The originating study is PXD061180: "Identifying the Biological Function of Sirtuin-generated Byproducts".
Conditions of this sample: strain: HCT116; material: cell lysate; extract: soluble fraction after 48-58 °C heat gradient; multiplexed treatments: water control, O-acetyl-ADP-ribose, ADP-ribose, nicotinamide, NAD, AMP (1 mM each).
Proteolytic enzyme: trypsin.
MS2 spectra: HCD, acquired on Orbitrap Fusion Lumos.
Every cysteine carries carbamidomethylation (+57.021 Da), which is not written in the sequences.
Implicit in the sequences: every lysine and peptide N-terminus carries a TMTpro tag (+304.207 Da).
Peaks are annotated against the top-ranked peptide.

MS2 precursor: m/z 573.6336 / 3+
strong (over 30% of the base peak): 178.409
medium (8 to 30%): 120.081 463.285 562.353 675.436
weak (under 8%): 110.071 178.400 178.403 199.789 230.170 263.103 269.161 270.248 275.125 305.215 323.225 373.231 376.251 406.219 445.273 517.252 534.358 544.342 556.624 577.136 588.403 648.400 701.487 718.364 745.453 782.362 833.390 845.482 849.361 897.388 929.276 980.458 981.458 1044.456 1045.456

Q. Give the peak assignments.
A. 562.353 -> b3 | 120.081 -> imm F | 675.436 -> b4 | 463.285 -> b2 | 269.161 -> y2 | 534.358 -> a3 | 445.273 -> b2-H2O | 833.390 -> y7-CH4SO | 305.215 -> whole tag | 544.342 -> b3-H2O | 897.388 -> y7 | 1045.456 -> y8 M+1 | 981.458 -> y8-CH4SO M+1 | 980.458 -> y8-CH4SO | 110.071 -> imm H | 1044.456 -> y8 | 406.219 -> y3 | 718.364 -> y6-CH4SO | 376.251 -> b1 | 517.252 -> y4-NH3 | 782.362 -> y6

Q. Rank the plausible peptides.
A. ASVLFDTM[+15.9949]QHHL
Match probability: 99%

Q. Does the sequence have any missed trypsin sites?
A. No site was missed.

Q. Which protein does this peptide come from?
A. Microtubule-associated protein 1B (MAP1B, P46821), residues 1834 to 1845.